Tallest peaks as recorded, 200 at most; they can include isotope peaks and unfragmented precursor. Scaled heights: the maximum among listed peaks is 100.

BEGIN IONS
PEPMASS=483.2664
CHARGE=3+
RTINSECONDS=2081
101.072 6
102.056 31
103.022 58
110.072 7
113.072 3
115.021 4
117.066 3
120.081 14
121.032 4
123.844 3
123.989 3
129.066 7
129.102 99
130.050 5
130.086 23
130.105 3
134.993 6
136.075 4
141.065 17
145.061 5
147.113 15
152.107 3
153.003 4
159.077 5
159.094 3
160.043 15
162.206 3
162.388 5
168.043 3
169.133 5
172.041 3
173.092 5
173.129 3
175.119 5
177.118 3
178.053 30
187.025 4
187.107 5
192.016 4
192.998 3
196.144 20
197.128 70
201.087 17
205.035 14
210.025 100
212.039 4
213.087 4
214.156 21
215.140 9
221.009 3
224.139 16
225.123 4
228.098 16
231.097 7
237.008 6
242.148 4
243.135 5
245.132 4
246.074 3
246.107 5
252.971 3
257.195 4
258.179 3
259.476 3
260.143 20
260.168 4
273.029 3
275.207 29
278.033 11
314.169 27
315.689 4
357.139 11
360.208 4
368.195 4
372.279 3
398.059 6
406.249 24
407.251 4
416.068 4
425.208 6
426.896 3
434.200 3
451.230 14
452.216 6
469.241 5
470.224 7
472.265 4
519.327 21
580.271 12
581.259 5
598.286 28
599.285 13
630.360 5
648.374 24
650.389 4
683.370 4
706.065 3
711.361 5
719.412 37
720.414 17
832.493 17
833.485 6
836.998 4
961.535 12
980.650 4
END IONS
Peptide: QLSGTELAELMKK, probability 99%
Modified residues: none
Calculated monoisotopic mass: 1446.7752 Da
Protein: S100-A5 (S10A5, B5XGM0)
Residues: 27-39
Protein's organism: Salmo salar
Precursor neutral mass: 1446.777 Da
Residues whose order the peaks leave open: Q1-L2, S3-T5
Assignments:
mz,ion
101.072,a1
102.056,Imm-E
129.102,y1-H2O
130.086,y1-NH3
130.105,y1-H2O+i
147.113,y1
214.156,a2
224.139,b2-H2O
225.123,b2-NH3
228.098,int SGT-H2O
242.148,b2
246.107,int SGT
257.195,y2-H2O
258.179,y2-NH3
260.168,y4(2+)
275.207,y2
314.169,int ELA
315.689,y5-H2O(2+)
360.208,y6(2+)
368.195,b4-H2O
406.249,y3
407.251,y3+i
469.241,b5-H2O
470.224,b5-NH3
472.265,y8-H2O(2+)
519.327,y4
598.286,b6-H2O
599.285,b6-H2O+i
630.360,y5-H2O
648.374,y5
711.361,b7-H2O
719.412,y6
720.414,y6+i
832.493,y7
961.535,y8

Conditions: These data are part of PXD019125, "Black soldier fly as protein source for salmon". This one is from Salmo salar. Sample details: material: skin mucus; time: 7 weeks of feeding. Digestion protease: trypsin. The measurements used Q Exactive as the mass spectrometer and HCD for fragmentation.